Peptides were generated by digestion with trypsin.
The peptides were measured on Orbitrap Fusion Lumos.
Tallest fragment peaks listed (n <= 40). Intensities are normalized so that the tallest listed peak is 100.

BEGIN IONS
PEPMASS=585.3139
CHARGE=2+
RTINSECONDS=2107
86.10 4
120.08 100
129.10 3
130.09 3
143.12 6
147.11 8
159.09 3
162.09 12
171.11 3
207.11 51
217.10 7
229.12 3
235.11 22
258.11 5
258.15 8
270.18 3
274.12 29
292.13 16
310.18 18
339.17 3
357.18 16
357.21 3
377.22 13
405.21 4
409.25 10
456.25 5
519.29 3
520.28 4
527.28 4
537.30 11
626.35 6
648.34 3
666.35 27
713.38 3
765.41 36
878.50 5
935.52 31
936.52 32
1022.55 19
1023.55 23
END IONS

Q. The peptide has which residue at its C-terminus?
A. Residue: lysine (K).

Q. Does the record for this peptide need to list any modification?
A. No, there is none to report.

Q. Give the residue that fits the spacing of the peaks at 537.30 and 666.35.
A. The spacing comes out at 129.05. That corresponds to glutamate (E), residue mass 129.04.

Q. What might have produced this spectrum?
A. FSGLVEQVYK
Estimated probability: 0.99
Alternative assignments: none

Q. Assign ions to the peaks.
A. L/I immonium 86.10, F immonium 120.08, y1-H2O 129.10, y1-NH3 130.09, int(GL-CO) 143.12, y1 147.11, int(GL) 171.11, a2 207.11, b2-H2O 217.10, int(VE) 229.12, b2 235.11, int(EQ) 258.11, int(SGL) 258.15, int(GLV) 270.18, b3-H2O 274.12, b3 292.13, y2 310.18, int(VEQ-H2O) 339.17, int(VEQ) 357.18, int(SGLV) 357.21, a4 377.22, b4 405.21, y3 409.25, int(VEQV) 456.25, y4-H2O 519.29, y4-NH3 520.28, y4 537.30, y5-H2O 648.34, y5 666.35, y6 765.41, y7 878.50, y8 935.52, y8 iso1 936.52, y9 1022.55, y9 iso1 1023.55

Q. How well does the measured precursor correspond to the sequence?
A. The calculated m/z comes out at 585.3137, for an error of +0.4 ppm.